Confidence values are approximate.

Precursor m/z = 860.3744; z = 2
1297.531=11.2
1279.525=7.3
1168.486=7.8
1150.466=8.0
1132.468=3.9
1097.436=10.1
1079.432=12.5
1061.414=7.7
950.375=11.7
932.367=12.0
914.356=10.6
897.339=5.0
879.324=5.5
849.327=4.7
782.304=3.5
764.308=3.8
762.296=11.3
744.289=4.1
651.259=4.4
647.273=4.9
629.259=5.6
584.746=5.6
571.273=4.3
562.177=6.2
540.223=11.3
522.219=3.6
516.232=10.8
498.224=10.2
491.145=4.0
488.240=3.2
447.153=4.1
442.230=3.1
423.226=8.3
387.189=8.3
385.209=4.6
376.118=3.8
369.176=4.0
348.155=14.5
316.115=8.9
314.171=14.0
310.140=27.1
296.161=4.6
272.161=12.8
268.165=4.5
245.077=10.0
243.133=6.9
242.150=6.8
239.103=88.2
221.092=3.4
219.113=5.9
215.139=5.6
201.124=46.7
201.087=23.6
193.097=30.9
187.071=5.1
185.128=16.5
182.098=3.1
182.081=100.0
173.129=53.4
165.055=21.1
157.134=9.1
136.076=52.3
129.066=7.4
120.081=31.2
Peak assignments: 182.08 -> y1, 239.10 -> y2, 310.14 -> y3, 423.23 -> y4, 201.12 -> b2, 272.16 -> b3, 387.19 -> b4, 516.23 -> b5, 647.27 -> b6, 762.30 -> b7, 849.33 -> b8, 950.38 -> b9, 1097.44 -> b10, 1168.49 -> b11, 1297.53 -> b12, 221.09 -> y2-H2O, 369.18 -> b4-H2O, 498.22 -> b5-H2O, 629.26 -> b6-H2O, 744.29 -> b7-H2O, 932.37 -> b9-H2O, 1079.43 -> b10-H2O, 1150.47 -> b11-H2O, 1279.53 -> b12-H2O, 173.13 -> a2, 129.07 -> internal AG, 157.13 -> internal LA-CO, 185.13 -> internal LA, 187.07 -> internal AD, 201.09 -> internal AE, 215.14 -> internal EL-CO, 219.11 -> internal FA, 242.15 -> internal LAG, 243.13 -> internal EL, 245.08 -> internal DE, 296.16 -> internal AEL-H2O, 314.17 -> internal AEL, 316.12 -> internal ADE, 348.16 -> internal FAE, 376.12 -> internal DEM, 385.21 -> internal AELA, 447.15 -> internal ADEM, 491.15 -> internal DEMD, 120.08 -> F immonium, 136.08 -> Y immonium
Candidate peptides:
* SLADEMDSTFAELAGY - 0.99
PTMs: none; Elemental formula: C74H110N16O29S; Monoisotopic mass: 1718.7345 Da; Precursor mass error: -0.2 ppm; Intensity explained: 84%; Bond coverage: 14 of 15; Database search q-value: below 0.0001

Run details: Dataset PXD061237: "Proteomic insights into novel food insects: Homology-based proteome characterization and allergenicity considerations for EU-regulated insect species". Recorded for this sample: material: dried whole insect powder. Cleaved with trypsin. Data were collected on Q Exactive HF.